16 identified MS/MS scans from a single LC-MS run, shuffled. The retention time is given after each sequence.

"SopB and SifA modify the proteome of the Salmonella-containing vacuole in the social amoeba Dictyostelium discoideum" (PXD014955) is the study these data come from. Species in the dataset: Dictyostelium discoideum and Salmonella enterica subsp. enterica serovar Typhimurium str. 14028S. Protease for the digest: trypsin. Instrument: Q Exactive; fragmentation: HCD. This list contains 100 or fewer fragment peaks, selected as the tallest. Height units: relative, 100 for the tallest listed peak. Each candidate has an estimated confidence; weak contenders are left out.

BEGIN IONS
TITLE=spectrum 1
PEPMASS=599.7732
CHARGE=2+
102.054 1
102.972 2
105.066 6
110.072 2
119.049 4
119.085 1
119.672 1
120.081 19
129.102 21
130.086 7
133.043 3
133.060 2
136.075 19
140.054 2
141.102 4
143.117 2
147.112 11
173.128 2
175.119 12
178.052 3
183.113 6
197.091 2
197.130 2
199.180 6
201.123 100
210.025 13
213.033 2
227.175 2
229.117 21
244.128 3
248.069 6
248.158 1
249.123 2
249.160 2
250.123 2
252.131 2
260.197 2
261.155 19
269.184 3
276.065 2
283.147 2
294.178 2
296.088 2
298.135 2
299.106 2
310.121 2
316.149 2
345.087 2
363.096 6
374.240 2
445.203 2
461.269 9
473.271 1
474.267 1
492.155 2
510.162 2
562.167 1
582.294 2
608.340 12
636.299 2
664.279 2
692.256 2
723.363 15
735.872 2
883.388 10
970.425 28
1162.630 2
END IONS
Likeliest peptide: DLSC[+57.0215]DFSINK
Chance of being right: 0.99
Runners-up: nothing close
Fragment matches: a2+ = 201.123, y8+ = 970.425, b2+ = 229.117, y1-H2O+ = 129.102, immonium F = 120.081, y2+ = 261.155, y6+ = 723.363, y5+ = 608.340, y1+ = 147.112, y7+ = 883.388, y4+ = 461.269, y1-NH3+ = 130.086, SC[+57.0215] internal = 248.069, SC[+57.0215]D internal = 363.096, y2-NH3+ = 244.128, immonium C(cam) = 133.043, C[+57.0215]D internal = 276.065, b3-H2O+ = 298.135, b3+ = 316.149, SC[+57.0215]DF internal = 510.162, SC[+57.0215]D-H2O internal = 345.087, y3+ = 374.240
Eluted at 13.6 min

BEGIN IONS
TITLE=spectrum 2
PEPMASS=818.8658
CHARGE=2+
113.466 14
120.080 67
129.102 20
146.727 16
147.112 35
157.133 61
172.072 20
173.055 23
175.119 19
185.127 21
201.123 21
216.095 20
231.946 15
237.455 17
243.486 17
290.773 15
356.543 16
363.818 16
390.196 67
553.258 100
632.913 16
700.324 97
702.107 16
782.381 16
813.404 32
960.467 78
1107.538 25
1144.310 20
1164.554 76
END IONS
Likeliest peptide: DGGNEGFFLFYNEK
Chance of being right: 0.99
Runners-up: nothing close
Fragment matches: y4+ = 553.258, y5+ = 700.324, y7+ = 960.467, y9+ = 1164.554, immonium F = 120.080, y3+ = 390.196, y1+ = 147.112, y6+ = 813.404, y8+ = 1107.538, b2+ = 173.055, y1-H2O+ = 129.102, GN internal = 172.072
Eluted at 20.2 min

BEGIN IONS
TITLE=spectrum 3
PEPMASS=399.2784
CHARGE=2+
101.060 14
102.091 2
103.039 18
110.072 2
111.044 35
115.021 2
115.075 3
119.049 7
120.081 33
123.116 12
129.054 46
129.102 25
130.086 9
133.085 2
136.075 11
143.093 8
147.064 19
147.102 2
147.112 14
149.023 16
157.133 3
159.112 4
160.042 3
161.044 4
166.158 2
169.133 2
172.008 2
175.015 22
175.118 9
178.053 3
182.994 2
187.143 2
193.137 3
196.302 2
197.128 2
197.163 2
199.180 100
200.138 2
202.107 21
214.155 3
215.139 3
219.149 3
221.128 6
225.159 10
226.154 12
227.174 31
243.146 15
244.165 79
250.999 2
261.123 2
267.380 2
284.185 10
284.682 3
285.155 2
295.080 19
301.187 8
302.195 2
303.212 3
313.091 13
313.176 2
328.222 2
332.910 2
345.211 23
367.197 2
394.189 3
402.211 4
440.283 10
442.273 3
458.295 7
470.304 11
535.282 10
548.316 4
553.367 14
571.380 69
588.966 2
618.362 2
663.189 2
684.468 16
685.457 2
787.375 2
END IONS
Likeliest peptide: IILLTPK
Chance of being right: 0.99
Runners-up: nothing close
Fragment matches: a2+ = 199.180, y2+ = 244.165, y5+ = 571.380, b2+ = 227.174, y1-H2O+ = 129.102, y3+ = 345.211, y6+ = 684.468, y1+ = 147.112, y5-H2O+ = 553.367, y2-H2O+ = 226.154, y4-H2O+ = 440.283, y1-NH3+ = 130.086, y4+ = 458.295, LT internal = 215.139, LLT internal = 328.222, LT-H2O internal = 197.128, LT-CO internal = 187.143
Eluted at 12.0 min

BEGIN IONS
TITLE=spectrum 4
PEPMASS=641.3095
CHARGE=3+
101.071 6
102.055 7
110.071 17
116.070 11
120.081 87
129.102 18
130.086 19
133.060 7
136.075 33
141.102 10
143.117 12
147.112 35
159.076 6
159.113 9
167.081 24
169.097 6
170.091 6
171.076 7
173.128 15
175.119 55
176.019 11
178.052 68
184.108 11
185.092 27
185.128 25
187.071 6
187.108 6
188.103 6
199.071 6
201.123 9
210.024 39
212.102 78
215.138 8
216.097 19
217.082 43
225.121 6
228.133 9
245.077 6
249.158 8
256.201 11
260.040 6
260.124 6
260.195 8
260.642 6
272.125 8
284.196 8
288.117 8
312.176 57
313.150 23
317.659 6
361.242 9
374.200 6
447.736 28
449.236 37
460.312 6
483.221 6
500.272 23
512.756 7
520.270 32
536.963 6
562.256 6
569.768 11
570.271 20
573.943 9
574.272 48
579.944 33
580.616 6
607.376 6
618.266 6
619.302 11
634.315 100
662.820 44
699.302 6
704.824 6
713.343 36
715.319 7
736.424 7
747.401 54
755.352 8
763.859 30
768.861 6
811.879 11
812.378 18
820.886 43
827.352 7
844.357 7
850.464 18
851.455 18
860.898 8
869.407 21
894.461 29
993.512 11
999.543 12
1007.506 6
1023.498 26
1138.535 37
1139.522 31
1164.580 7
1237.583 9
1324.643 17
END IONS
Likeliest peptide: [+42.0106]-AAPNTTSVDEFINAHHR
Chance of being right: 0.99
Runners-up: nothing close
Fragment matches: y5+ = 634.315, immonium F = 120.081, PN internal = 212.102, y2+ = 312.176, y1+ = 175.119, y6+ = 747.401, y11++ = 662.820, DE-CO internal = 217.082, y14++ = 820.886, y3+ = 449.236, y9+ = 1138.535, y12++ = 713.343, y15+++ = 579.944, y4+ = 520.270, y13++ = 763.859, y7+ = 894.461, y7++ = 447.736, b2+ = 185.092, y8+ = 1023.498, b2-H2O+ = 167.081, PNT internal = 313.150, y15++ = 869.407, NT internal = 216.097, y14-NH3++ = 812.378, immonium H = 110.071, y11+ = 1324.643, y10++ = 619.302, y9++ = 569.768, PN-CO internal = 184.108, y14-H2O++ = 811.879, AP-CO internal = 141.102, y10+ = 1237.583, IN internal = 228.133, SV-CO internal = 159.113, y13-NH3++ = 755.352, y15-NH3++ = 860.898, immonium E = 102.055, y6++ = 374.200, DE internal = 245.077, SV internal = 187.108, NT-CO internal = 188.103, y12-NH3++ = 704.824, AP internal = 169.097, y5++ = 317.659, y4++ = 260.642, y3++ = 225.121
Eluted at 14.4 min

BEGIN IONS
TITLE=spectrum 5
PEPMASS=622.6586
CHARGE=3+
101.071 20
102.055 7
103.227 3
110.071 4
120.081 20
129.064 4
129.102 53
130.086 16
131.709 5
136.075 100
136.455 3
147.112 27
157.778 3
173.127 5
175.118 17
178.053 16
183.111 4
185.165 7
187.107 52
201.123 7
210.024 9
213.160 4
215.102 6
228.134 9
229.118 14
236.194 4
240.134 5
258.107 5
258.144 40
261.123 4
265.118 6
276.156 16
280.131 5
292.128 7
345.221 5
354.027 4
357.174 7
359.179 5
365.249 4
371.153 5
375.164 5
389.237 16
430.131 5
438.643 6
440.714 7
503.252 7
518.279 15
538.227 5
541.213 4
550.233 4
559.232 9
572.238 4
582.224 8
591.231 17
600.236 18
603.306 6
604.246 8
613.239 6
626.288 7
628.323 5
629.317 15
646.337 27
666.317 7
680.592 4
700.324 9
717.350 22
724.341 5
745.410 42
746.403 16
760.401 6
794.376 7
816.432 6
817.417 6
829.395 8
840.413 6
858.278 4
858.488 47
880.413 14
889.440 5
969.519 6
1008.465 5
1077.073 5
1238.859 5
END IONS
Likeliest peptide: DVKPYNYQIVQEIEK
Chance of being right: 0.99
Runners-up: nothing close
Fragment matches: immonium Y = 136.075, y1-H2O+ = 129.102, a2+ = 187.107, y7+ = 858.488, y6+ = 745.410, y2-H2O+ = 258.144, y1+ = 147.112, y5+ = 646.337, b6+ = 717.350, immonium Q = 101.071, y1-NH3+ = 130.086, y2+ = 276.156, y3+ = 389.237, y4+ = 518.279, y5-NH3+ = 629.317, b7+ = 880.413, b6-NH3+ = 700.324, VQ internal = 228.134, b7++ = 440.714, immonium E = 102.055, IV-CO internal = 185.165, VQE internal = 357.174, YQ internal = 292.128, y8-NH3+ = 969.519, y13-H2O++ = 817.417, b2+ = 215.102, b5+ = 603.306, b8+ = 1008.465, QE internal = 258.107, y5-H2O+ = 628.323, b6++ = 359.179, PYN internal = 375.164, PYNY internal = 538.227, IV internal = 213.160, PY internal = 261.123
Eluted at 15.1 min

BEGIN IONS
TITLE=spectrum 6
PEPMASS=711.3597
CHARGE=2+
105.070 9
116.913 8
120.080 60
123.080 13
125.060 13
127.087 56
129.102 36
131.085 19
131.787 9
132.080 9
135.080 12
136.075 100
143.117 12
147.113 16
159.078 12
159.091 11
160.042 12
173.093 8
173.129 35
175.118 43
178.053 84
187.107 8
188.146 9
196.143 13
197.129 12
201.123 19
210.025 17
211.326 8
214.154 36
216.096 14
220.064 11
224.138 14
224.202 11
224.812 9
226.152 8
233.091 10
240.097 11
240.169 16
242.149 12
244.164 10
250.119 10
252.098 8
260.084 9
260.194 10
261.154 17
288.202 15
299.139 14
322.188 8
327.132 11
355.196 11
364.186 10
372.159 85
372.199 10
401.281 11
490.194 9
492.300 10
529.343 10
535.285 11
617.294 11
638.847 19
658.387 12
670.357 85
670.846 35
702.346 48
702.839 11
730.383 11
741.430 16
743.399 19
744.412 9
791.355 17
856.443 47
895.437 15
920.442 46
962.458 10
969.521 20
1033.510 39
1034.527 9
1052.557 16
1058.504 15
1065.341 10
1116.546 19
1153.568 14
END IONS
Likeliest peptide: QLM[+15.9949]IDM[+15.9949]EQLIR
Chance of being right: 0.99
Runners-up: nothing close
Fragment matches: b3-NH3+ = 372.159, parent-H2O++ = 702.346, y7+ = 920.442, y1+ = 175.118, a2+ = 214.154, y2+ = 288.202, b2-H2O+ = 224.138, b2+ = 242.149, y5+ = 658.387, b5+ = 617.294, y3+ = 401.281, parent-NH3++ = 702.839, y4+ = 529.343
Eluted at 14.2 min

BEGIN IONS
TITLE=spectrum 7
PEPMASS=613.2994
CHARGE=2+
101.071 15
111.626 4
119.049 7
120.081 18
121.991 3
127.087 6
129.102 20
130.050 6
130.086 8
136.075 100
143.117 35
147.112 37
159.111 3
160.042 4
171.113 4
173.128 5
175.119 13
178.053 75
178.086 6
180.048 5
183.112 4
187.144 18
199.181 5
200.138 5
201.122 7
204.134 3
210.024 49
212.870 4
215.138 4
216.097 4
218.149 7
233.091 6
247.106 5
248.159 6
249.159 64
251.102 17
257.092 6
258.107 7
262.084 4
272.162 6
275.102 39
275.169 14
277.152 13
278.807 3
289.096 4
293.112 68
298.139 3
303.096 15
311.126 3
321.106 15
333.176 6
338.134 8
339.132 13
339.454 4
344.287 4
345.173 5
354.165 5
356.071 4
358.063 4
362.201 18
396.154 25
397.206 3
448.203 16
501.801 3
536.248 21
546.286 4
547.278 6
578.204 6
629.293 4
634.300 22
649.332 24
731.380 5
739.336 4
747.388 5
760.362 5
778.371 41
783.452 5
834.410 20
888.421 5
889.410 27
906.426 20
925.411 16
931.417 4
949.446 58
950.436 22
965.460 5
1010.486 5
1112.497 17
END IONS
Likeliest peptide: IYDSLSVDGEK
Chance of being right: 0.99
Runners-up: nothing close
Fragment matches: immonium Y = 136.075, a2+ = 249.159, y9+ = 949.446, y1+ = 147.112, y6+ = 634.300, b9+ = 950.436, y1-H2O+ = 129.102, y8+ = 834.410, y10+ = 1112.497, y4+ = 448.203, b2+ = 277.152, y1-NH3+ = 130.086, y3+ = 333.176, y5+ = 547.278, y7+ = 747.388
Eluted at 10.9 min

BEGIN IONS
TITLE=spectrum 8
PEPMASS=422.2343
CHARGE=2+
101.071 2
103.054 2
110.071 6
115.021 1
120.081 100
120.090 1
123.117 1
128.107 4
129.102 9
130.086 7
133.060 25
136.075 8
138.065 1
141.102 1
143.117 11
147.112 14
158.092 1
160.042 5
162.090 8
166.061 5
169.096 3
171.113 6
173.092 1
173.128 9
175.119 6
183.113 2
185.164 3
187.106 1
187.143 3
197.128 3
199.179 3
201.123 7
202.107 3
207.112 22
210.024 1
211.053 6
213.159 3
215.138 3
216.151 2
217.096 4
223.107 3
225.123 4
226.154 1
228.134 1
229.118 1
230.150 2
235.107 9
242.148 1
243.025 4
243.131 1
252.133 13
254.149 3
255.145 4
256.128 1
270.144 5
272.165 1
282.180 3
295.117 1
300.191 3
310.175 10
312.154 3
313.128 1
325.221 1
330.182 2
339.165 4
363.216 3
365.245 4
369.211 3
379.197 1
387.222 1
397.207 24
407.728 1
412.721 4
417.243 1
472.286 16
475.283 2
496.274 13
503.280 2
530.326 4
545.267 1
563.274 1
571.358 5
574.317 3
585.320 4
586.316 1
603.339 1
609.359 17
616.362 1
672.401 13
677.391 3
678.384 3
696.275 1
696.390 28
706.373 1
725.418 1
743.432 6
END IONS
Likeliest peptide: FSLVSYK
Chance of being right: 0.99
Runners-up: nothing close
Fragment matches: immonium F = 120.081, y6+ = 696.390, y3+ = 397.207, a2+ = 207.112, y5+ = 609.359, y1+ = 147.112, y4+ = 496.274, y2+ = 310.175, SL-CO internal = 173.128, y1-H2O+ = 129.102, b2+ = 235.107, immonium Y = 136.075, SL internal = 201.123, y1-NH3+ = 130.086, b2-H2O+ = 217.096, VS-H2O internal = 169.096, LV-CO internal = 185.164, LV internal = 213.159, SLV internal = 300.191, y6-H2O+ = 678.384, SLV-H2O internal = 282.180, b3-H2O+ = 330.182, SL-H2O internal = 183.113, VS internal = 187.106, SLVS internal = 387.222, y3-H2O+ = 379.197
Eluted at 12.4 min

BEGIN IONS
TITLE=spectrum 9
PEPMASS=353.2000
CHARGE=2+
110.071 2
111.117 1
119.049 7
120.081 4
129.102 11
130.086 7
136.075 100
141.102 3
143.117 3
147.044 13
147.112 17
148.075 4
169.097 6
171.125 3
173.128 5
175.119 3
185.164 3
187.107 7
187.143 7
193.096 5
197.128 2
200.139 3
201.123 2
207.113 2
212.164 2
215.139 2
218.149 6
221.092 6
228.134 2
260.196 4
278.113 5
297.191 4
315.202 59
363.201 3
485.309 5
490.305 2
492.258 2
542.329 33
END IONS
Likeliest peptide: YGGIPAK
Chance of being right: 0.99
Runners-up: nothing close
Fragment matches: immonium Y = 136.075, y3+ = 315.202, y6+ = 542.329, y1+ = 147.112, y1-H2O+ = 129.102, y1-NH3+ = 130.086, b2+ = 221.092, PA internal = 169.097, y2+ = 218.149, y5+ = 485.309, b3+ = 278.113, a2+ = 193.096, y3-H2O+ = 297.191, PA-CO internal = 141.102, y2-H2O+ = 200.139, y2-NH3+ = 201.123, GGI internal = 228.134
Eluted at 5.9 min

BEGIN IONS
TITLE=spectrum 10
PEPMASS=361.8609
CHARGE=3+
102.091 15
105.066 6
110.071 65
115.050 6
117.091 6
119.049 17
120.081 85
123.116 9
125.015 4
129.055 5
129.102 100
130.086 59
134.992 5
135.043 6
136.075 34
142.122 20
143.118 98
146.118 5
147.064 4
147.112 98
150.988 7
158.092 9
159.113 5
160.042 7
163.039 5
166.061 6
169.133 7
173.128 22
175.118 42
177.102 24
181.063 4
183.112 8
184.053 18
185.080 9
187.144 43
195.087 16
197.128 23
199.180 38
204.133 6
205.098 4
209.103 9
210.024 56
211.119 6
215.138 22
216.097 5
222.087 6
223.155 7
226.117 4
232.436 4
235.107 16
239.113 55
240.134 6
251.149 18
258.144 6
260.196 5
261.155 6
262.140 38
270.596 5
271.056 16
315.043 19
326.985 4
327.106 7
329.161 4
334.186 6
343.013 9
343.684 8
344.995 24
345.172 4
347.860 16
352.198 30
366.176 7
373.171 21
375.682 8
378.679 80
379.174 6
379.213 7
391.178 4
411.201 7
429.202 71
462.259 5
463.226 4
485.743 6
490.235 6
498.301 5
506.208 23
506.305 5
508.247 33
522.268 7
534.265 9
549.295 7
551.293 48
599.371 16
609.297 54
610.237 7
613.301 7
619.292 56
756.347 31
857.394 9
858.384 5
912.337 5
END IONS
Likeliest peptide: IITHLDEDK
Chance of being right: 0.99
Runners-up: nothing close
Fragment matches: y1-H2O+ = 129.102, y1+ = 147.112, y6++ = 378.679, y7++ = 429.202, immonium H = 110.071, y1-NH3+ = 130.086, y5+ = 619.292, a2+ = 199.180, y2+ = 262.140, y6+ = 756.347, ITH internal = 352.198, y4+ = 506.208, y3-H2O+ = 373.171, y7+ = 857.394, HLD internal = 366.176, y8++ = 485.743, ITH-H2O internal = 334.186, y3+ = 391.178
Eluted at 6.4 min

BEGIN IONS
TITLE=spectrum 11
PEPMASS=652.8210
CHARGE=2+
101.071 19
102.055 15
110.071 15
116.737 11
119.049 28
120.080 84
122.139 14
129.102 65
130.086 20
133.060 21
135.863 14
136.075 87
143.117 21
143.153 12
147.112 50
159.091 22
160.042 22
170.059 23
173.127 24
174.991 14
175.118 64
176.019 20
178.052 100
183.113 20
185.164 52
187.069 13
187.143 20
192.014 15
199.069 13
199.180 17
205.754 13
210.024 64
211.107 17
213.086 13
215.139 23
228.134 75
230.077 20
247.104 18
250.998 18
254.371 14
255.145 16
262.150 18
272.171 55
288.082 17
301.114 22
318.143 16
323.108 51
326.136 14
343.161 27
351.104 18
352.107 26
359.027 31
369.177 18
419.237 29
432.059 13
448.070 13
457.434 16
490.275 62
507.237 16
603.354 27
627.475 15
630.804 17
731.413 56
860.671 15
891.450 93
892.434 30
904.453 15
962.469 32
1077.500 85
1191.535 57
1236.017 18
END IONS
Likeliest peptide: INDAC[+57.0215]QLAFPR
Chance of being right: 0.99
Runners-up: nothing close
Fragment matches: y7+ = 891.450, y9+ = 1077.500, immonium F = 120.080, b2+ = 228.134, y1+ = 175.118, y4+ = 490.275, y10+ = 1191.535, y6+ = 731.413, y2+ = 272.171, y8+ = 962.469, y3+ = 419.237, b3+ = 343.161, y5+ = 603.354, NDA internal = 301.114, immonium Q = 101.071, b2-NH3+ = 211.107, y2-NH3+ = 255.145, b3-NH3+ = 326.136
Eluted at 13.0 min

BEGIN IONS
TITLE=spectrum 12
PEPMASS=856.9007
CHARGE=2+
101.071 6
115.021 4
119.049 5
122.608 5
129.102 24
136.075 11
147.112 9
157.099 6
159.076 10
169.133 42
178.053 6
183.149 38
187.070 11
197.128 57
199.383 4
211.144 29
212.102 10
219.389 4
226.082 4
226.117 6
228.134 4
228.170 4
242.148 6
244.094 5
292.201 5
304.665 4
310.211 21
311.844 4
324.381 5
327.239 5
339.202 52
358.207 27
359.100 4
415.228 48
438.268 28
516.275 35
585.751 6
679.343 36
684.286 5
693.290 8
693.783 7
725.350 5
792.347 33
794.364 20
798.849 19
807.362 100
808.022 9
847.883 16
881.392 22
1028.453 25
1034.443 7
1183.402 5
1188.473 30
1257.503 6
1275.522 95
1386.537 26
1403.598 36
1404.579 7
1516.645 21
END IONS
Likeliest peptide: VPLQSC[+57.0215]FSDYTGPNK
Chance of being right: 0.99
Runners-up: nothing close
Fragment matches: y14++ = 807.362, y11+ = 1275.522, b2+ = 197.128, PLQ internal = 339.202, y4+ = 415.228, a2+ = 169.133, PL-CO internal = 183.149, y12+ = 1403.598, y6+ = 679.343, y5+ = 516.275, PL internal = 211.144, b4+ = 438.268, y3+ = 358.207, y9+ = 1028.453, y1-H2O+ = 129.102, y8+ = 881.392, b3+ = 310.211, y7+ = 794.364, y14-NH3++ = 798.849, parent-H2O++ = 847.883, immonium Y = 136.075, TG internal = 159.076, PN internal = 212.102, y1+ = 147.112, y12-H2O++ = 693.290, b9+ = 1034.443, y12-NH3++ = 693.783, y11-H2O+ = 1257.503, LQ internal = 242.148, y10-H2O++ = 585.751, immonium Q = 101.071, b3-H2O+ = 292.201
Eluted at 13.6 min

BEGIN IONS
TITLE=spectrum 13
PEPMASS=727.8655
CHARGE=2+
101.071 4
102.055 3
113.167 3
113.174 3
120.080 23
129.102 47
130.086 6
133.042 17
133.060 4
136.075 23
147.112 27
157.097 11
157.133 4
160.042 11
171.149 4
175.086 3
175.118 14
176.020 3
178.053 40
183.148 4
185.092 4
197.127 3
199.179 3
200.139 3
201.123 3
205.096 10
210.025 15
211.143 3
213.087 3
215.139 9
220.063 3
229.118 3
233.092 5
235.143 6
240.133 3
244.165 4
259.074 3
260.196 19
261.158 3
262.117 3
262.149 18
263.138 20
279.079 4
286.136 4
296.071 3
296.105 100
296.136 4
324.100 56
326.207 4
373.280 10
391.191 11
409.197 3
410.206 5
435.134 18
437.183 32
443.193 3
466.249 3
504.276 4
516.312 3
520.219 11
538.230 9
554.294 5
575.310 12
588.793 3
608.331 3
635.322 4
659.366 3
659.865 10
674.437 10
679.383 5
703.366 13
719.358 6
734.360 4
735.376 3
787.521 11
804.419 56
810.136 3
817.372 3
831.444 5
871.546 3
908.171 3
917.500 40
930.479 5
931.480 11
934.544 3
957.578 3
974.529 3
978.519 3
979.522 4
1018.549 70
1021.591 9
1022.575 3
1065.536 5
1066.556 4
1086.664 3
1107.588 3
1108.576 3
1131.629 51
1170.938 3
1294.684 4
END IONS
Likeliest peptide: C[+57.0215]YLTLTQALESR
Chance of being right: 0.99
Runners-up: nothing close
Fragment matches: a2+ = 296.105, y9+ = 1018.549, b2+ = 324.100, y7+ = 804.419, y10+ = 1131.629, y8+ = 917.500, b3+ = 437.183, immonium Y = 136.075, y2+ = 262.149, a1+ = 133.042, y1+ = 175.118, y6+ = 703.366, y5+ = 575.310, y3+ = 391.191, b4-H2O+ = 520.219, b4+ = 538.230, LT internal = 215.139, parent-NH3++ = 719.358, y11+ = 1294.684, y4+ = 504.276, immonium Q = 101.071, immonium E = 102.055, LT-H2O internal = 197.127
Eluted at 16.4 min

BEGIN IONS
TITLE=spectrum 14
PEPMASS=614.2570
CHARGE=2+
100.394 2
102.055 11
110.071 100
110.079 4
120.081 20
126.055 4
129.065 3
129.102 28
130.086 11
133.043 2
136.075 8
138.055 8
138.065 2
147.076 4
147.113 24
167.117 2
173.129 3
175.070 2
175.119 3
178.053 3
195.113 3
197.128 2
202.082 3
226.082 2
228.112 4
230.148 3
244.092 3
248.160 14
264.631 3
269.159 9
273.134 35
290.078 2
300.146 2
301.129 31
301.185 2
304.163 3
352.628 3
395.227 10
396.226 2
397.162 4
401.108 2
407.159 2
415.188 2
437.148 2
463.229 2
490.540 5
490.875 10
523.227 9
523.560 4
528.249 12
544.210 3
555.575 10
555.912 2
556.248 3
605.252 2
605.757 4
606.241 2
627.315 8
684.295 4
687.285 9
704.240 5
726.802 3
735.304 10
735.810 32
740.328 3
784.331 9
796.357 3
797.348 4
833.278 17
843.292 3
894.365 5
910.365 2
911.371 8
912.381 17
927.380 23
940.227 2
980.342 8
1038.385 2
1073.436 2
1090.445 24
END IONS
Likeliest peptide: HYNEC[+57.0215]EFTK
Chance of being right: 0.99
Runners-up: nothing close
Fragment matches: immonium H = 110.071, a2+ = 273.134, b2+ = 301.129, y1-H2O+ = 129.102, y8+ = 1090.445, y1+ = 147.113, y7+ = 927.380, immonium F = 120.081, b6+ = 833.278, y2+ = 248.160, immonium E = 102.055, y1-NH3+ = 130.086, y3+ = 395.227, b7+ = 980.342, immonium Y = 136.075, b5+ = 704.240, b3-H2O+ = 397.162, y5+ = 684.295, NE internal = 244.092, b4+ = 544.210, y2-H2O+ = 230.148, b5++ = 352.628, immonium C(cam) = 133.043, y8-NH3+ = 1073.436, y7-NH3+ = 910.365, parent-H2O++ = 605.252, EC[+57.0215] internal = 290.078, NE-H2O internal = 226.082, C[+57.0215]EF internal = 437.148
Eluted at 5.8 min

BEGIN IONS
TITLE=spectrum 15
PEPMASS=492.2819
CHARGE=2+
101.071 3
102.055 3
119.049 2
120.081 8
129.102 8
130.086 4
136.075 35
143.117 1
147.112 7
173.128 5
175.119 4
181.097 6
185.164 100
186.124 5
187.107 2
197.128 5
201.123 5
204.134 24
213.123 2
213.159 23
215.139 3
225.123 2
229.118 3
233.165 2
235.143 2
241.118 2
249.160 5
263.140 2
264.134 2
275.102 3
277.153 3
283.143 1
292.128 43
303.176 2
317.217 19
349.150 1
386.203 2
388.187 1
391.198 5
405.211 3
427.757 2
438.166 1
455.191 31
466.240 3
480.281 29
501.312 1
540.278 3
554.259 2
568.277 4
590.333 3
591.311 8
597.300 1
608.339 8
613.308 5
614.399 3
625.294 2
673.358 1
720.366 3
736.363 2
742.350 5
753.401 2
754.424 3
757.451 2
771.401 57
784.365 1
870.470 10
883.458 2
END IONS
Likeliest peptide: LVYQYIGK
Chance of being right: 0.99
Runners-up: nothing close
Fragment matches: a2+ = 185.164, y6+ = 771.401, YQ internal = 292.128, immonium Y = 136.075, YQY internal = 455.191, y4+ = 480.281, y2+ = 204.134, b2+ = 213.159, y3+ = 317.217, y7+ = 870.470, y1-H2O+ = 129.102, y5+ = 608.339, y5-NH3+ = 591.311, y1+ = 147.112, YI-CO internal = 249.160, y2-H2O+ = 186.124, VYQ internal = 391.198, YQYI internal = 568.277, y1-NH3+ = 130.086, YI internal = 277.153, immonium Q = 101.071, QYI internal = 405.211, YQ-CO internal = 264.134, VYQY internal = 554.259, VY-CO internal = 235.143, y6++ = 386.203, VY internal = 263.140, y2-NH3+ = 187.107
Eluted at 11.1 min

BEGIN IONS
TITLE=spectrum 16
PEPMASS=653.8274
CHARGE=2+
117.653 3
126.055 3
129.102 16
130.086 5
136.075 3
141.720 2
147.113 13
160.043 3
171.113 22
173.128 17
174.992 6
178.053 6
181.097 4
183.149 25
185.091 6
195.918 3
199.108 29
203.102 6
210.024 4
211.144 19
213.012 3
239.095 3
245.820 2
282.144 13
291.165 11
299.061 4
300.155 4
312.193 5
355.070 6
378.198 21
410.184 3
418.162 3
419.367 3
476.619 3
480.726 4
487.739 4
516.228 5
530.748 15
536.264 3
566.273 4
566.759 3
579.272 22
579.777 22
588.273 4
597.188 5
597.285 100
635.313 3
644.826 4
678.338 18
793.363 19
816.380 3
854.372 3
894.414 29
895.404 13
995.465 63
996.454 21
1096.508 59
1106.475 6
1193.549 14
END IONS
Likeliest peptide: IPTTTDSNVSGSK
Chance of being right: 0.99
Runners-up: nothing close
Fragment matches: y12++ = 597.285, y10+ = 995.465, y11+ = 1096.508, PT internal = 199.108, y9+ = 894.414, a2+ = 183.149, PT-CO internal = 171.113, y4+ = 378.198, y8+ = 793.363, b2+ = 211.144, y7+ = 678.338, y1-H2O+ = 129.102, y12+ = 1193.549, PTT-H2O internal = 282.144, y1+ = 147.113, y3+ = 291.165, TT internal = 203.102, TT-H2O internal = 185.091, y1-NH3+ = 130.086, PTTTD internal = 516.228, b3+ = 312.193, parent-H2O++ = 644.826, PT-H2O internal = 181.097, y12-H2O++ = 588.273, PTT internal = 300.155
Eluted at 6.1 min